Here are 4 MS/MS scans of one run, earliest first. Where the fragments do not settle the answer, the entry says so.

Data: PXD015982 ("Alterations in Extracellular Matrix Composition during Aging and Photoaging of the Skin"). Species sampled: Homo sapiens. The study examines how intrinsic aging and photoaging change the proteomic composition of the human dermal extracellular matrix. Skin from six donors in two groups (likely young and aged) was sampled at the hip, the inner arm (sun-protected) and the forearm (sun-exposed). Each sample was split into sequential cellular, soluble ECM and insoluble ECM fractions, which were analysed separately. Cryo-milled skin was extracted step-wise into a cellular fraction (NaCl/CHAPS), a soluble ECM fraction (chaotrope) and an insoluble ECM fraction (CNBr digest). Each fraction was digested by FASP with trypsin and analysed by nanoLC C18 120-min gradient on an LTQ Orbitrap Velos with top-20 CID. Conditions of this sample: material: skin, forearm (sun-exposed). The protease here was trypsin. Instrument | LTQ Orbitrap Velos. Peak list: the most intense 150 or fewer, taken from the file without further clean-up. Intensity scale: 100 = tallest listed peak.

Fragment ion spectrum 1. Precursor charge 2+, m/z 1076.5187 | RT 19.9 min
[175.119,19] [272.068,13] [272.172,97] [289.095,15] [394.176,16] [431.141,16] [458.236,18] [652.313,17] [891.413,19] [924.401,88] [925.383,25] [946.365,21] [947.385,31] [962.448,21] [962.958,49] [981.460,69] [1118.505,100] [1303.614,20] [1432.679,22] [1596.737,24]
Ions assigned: y1 +R 175.119, y2 +P 272.172, y4 +GE 458.236, y9 981.460, y10 +H 1118.505, y11 +K[Carbamidomethyl] 1303.614, y11^2+ 652.313, y12 +E 1432.679, y14^2+ +WY 891.413
Peptide: IKEWYEK[Carbamidomethyl]HGNSHQGEPR
Certainty: 0.75

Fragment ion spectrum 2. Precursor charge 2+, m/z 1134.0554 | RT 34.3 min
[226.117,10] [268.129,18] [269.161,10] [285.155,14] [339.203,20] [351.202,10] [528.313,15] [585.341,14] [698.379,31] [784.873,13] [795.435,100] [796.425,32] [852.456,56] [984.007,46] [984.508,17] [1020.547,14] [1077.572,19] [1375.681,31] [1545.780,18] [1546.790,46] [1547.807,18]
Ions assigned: y5 528.313, y6 +G 585.341, y7 +P[Oxidation] 698.379, y8 +P 795.435, y9 +G 852.456, y11 +PA 1020.547, y12 +G 1077.572, y18 1545.780, y23^2+ 984.007, int(PQ) 226.117, int(GPP[Oxidation]) 268.129, int(QGV) 285.155, int(PPGV) 351.202, y23^2+ isotope 984.508
Peptide: GEGGPPGVAGPP[Oxidation]GGSGPAGPP[Oxidation]GPQGVK
Certainty: 0.25
Could also be: GEGGPP[Oxidation]GVAGPPGGSGPAGPP[Oxidation]GPQGVK - 0.10; GEGGPPGVAGP[Oxidation]PGGSGPAGPP[Oxidation]GPQGVK - 0.05
The doubt is over which residue is modified.

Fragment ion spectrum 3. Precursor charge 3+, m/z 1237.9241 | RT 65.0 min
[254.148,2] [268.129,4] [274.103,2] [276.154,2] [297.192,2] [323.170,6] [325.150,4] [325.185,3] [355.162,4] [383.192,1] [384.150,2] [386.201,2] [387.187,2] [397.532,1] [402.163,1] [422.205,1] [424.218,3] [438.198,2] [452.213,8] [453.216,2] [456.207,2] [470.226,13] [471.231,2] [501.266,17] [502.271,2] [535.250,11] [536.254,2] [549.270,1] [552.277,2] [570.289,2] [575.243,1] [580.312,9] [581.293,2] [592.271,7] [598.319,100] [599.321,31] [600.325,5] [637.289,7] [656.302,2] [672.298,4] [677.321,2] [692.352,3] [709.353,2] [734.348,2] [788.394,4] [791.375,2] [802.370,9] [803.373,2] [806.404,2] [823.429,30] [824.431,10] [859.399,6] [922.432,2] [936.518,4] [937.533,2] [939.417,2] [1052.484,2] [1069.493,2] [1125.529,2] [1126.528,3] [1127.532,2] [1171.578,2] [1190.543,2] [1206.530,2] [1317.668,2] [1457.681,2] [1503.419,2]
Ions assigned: y2 +EK 276.154, y4 +PQ 501.266, y5 +P 598.319, y7 +PQ 823.429, y8 +L 936.518, y11 +FSF 1317.668, b3 +TGD 274.103, b5 +AG 402.163, b11 922.432, y3-H2O 386.201, y3-NH3 387.187, y5-H2O 580.312, y5-NH3 581.293, y6-NH3 709.353, y7-NH3 806.404, b5-H2O 384.150, b8-H2O 637.289, b9-H2O 734.348, int(GPV) 254.148, int(GPP[Oxidation]) 268.129, int(PQP) 323.170, int(GPP[Oxidation]G) 325.150, int(AGPV) 325.185, int(PQE) 355.162, int(P[Oxidation]GP[Oxidation]PG) 438.198, int(PPQE) 452.213, int(P[Oxidation]GP[Oxidation]PGP) 535.250, int(PSAGFD) 575.243, int(PQPPQE) 677.321, int(PPQE) isotope 453.216, y4 isotope 502.271, int(P[Oxidation]GP[Oxidation]PGP) isotope 536.254, y5 isotope 599.321, y5 2nd isotope 600.325, y7 isotope 824.431
Peptide: TGDAGPVGPP[Oxidation]GP[Oxidation]P[Oxidation]GP[Oxidation]PGPPGPPSAGFDFSFLPQPPQEK
Certainty: 0.25

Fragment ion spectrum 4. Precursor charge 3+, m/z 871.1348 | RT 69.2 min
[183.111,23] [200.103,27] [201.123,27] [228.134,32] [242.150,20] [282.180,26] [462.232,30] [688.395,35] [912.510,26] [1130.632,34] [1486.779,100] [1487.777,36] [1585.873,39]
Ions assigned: y4 462.232, y6 +LL 688.395, y9 +QEK[Carbamidomethyl] 1130.632, y13 1486.779, y14 +V 1585.873, b2 +LS 201.123, b2-H2O 183.111, b3-H2O 282.180, int(AAG) 200.103, int(AGV) 228.134, int(IQ) 242.150, y13 isotope 1487.777
Peptide: LSVEEAVAAGVVGGEIQEK[Carbamidomethyl]LLSAER
Certainty: 0.35